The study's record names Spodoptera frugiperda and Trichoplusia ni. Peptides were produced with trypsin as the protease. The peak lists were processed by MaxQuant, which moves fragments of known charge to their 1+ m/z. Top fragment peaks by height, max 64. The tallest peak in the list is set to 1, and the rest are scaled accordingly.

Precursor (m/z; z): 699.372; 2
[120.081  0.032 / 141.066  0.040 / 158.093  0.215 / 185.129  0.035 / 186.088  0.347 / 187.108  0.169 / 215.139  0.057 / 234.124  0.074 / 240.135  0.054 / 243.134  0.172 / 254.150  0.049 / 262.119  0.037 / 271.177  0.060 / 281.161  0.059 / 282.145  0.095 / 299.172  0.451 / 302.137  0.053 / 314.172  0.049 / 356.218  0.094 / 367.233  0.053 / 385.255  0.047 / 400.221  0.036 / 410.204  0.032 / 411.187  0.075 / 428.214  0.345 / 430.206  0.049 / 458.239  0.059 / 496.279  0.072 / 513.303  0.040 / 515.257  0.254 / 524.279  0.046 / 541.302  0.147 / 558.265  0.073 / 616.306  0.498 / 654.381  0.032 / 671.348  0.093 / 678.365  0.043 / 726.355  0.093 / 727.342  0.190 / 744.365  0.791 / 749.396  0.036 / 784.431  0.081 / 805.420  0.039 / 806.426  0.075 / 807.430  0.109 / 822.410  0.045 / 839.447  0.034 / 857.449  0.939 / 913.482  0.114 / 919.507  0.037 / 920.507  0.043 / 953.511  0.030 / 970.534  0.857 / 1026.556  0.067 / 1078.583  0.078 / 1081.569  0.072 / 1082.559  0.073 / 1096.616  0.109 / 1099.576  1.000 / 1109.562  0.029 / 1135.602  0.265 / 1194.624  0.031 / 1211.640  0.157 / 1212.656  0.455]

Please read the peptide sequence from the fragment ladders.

The precursor ion (m/z 699.372, charge 2+) has a neutral mass of 1396.729 Da.

y ions in order from the C-terminus, measured from water plus a proton (19.018):
y2 187.108: +168.090 = a mass that would fit A + P
y3 302.137: +115.029 = D
y4 458.239: +156.102 = R
y5 515.257: +57.018 = G
y6 616.306: +101.049 = T
y7 744.365: +128.059 = Q
y8 857.449: +113.084 = L/I
y9 970.534: +113.085 = L/I
y10 1099.576: +129.042 = E
y11 1212.656: +113.080 = L/I
What is left from the last y ion to MH+: 185.08 = a mass that would fit A + N, or G + Q

The b series is read from the N-terminus and starts from a proton (1.007):
b2 186.088: +185.081 = a mass that would fit A + N, or G + Q
b3 299.172: +113.084 = L/I
b4 428.214: +129.042 = E
b5 541.302: +113.088 = L/I
b6 654.381: +113.079 = L/I
b ion 1096.616: +442.235 = a gap that this step does not resolve
b ion 1211.640: +115.024 = D
Gap from the last b ion to MH+ - H2O: 168.09 = a mass that would fit A + P

Result: <gap 185.081>LELLQTGRD<gap 168.090>, incomplete where a mass is shown. L stands for leucine or isoleucine, which have the same mass.

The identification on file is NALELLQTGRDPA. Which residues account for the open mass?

185.081: NA, 185.080 by calculation
168.090: PA, 168.090 by calculation
Whole peptide: calculated 1396.731 Da, measured 1396.729.

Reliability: 0.99
Explained peaks:
187.108	y2
302.137	y3
458.239	y4
515.257	y5
616.306	y6
744.365	y7
857.449	y8
970.534	y9
1099.576	y10
1212.656	y11
186.088	b2
299.172	b3
428.214	b4
541.302	b5
654.381	b6
1096.616	b10
1211.640	b11
726.355	y7-H2O
727.342	y7-NH3
953.511	y9-NH3
1081.569	y10-H2O
1082.559	y10-NH3
281.161	b3-H2O
282.145	b3-NH3
410.204	b4-H2O
411.187	b4-NH3
1194.624	b11-NH3
158.093	a2
271.177	a3
400.221	a4
513.303	a5
185.129	internal-AL
215.139	internal-LE-CO
243.134	internal-LE
314.172	internal-ALE
356.218	internal-LEL
430.206	internal-TGRD